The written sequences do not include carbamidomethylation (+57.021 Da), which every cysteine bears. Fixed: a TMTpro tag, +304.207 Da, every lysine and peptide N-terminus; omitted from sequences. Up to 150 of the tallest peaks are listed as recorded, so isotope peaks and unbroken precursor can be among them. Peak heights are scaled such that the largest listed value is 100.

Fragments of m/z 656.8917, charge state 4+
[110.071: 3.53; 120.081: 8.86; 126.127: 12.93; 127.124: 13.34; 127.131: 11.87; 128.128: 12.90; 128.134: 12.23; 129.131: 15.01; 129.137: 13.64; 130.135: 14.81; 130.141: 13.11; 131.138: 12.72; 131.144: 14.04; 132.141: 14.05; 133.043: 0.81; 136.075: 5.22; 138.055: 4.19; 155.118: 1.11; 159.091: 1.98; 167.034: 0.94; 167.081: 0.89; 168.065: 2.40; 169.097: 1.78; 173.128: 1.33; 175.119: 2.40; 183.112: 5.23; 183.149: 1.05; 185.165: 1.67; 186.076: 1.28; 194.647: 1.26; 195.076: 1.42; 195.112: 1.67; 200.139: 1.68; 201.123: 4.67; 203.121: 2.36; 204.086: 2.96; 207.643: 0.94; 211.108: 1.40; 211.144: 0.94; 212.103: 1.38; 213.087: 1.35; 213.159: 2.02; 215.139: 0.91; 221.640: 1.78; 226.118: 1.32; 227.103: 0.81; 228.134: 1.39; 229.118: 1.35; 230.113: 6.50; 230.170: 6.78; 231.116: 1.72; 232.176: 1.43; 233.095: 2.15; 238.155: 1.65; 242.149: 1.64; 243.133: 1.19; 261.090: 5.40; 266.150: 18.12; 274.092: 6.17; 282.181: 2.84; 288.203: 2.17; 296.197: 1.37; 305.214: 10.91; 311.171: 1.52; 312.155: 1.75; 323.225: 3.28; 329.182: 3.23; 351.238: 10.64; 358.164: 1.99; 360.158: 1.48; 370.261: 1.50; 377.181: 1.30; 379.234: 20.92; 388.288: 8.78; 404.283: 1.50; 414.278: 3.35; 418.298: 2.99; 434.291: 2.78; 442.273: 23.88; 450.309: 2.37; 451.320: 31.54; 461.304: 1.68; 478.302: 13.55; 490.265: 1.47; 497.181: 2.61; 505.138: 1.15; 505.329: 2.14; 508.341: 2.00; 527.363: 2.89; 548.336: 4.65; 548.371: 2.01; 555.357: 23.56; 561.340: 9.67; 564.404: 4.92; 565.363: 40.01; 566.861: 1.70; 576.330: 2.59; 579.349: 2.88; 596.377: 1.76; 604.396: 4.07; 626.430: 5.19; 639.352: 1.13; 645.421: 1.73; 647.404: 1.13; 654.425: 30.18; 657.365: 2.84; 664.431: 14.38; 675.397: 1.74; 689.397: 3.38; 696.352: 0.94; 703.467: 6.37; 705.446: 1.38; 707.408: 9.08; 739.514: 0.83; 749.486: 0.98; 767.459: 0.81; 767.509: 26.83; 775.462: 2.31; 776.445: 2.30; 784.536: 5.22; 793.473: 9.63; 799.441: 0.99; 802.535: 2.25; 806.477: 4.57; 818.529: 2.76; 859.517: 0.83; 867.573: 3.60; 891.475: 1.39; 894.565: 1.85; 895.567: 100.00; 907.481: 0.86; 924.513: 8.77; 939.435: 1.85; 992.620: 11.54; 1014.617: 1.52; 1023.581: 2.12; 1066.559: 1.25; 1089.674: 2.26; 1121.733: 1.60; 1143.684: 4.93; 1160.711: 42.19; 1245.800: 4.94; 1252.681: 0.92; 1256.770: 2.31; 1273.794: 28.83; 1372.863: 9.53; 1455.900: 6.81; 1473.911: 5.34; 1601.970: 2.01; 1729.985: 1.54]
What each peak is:
- y1, 451.320
- y2, 565.363
- y3, 664.431
- y4, 793.473
- y5, 924.513
- y6, 1023.581
- y8, 1252.681
- y13, 1729.985
- b1, 442.273
- b1^2, 221.640
- b2, 555.357
- b3, 654.425
- b4, 767.509
- b5, 895.567
- b6, 992.620
- b7, 1089.674
- b8, 1160.711
- b9, 1273.794
- b10, 1372.863
- b11, 1473.911
- b12, 1601.970
- y1-NH3, 434.291
- y2-NH3, 548.336
- y3-NH3, 647.404
- y4-H2O, 775.462
- y4-NH3, 776.445
- y5-NH3, 907.481
- b8-NH3, 1143.684
- b9-NH3, 1256.770
- b11-H2O, 1455.900
- a1, 414.278
- a2, 527.363
- a3, 626.430
- a4, 739.514
- a5, 867.573
- a9, 1245.800
- internal PA, 169.097
- internal VT-CO, 173.128
- internal VT-H2O, 183.112
- internal IV-CO, 185.165
- internal PP, 195.112
- internal QV-CO, 200.139
- internal VT, 201.123
- internal VM-CO, 203.121
- internal EV-H2O, 211.108
- internal TQ-H2O, 212.103
- internal IV, 213.159
- internal QP, 226.118
- internal QV, 228.134
- internal EV, 229.118
- internal TQ, 230.113
- internal VM, 231.116
- internal ME-CO, 233.095
- internal LQ, 242.149
- internal ME, 261.090
- internal PPA, 266.150
- internal PAI, 282.181
- internal VTQ-H2O, 311.171
- internal VTQ, 329.182
- internal VME, 360.158
- internal PPAI, 379.234
- internal PPAIV, 478.302
- internal PPAIVT, 579.349
- imm. H, 110.071
- tag ion, 305.214
- reporter, 126.127
- reporter, 127.124
- reporter, 127.131
- reporter, 128.128
- reporter, 128.134
- reporter, 129.131
- reporter, 129.137
- reporter, 130.135
- reporter, 130.141
- reporter, 131.138
- reporter, 131.144
- reporter, 132.141
Proposed sequence: HIVLQPPAIVTQVMEVNK (prob. 0.99)
Monoisotopic mass: 2623.5381 Da | Bond coverage: 17 of 17 | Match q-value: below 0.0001 | Protein match: Collagen alpha-3(VI) chain (Col6a3, E9PWQ3) | Precursor neutral mass: 2623.538 Da

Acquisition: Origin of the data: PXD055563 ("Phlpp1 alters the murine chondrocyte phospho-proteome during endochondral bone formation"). The biological source of the sample is Mus musculus. The sample: material: chondrocytes; extract: total protein (unenriched); fraction: 06. Digestion: trypsin. For these measurements the instrument was Orbitrap Fusion Lumos.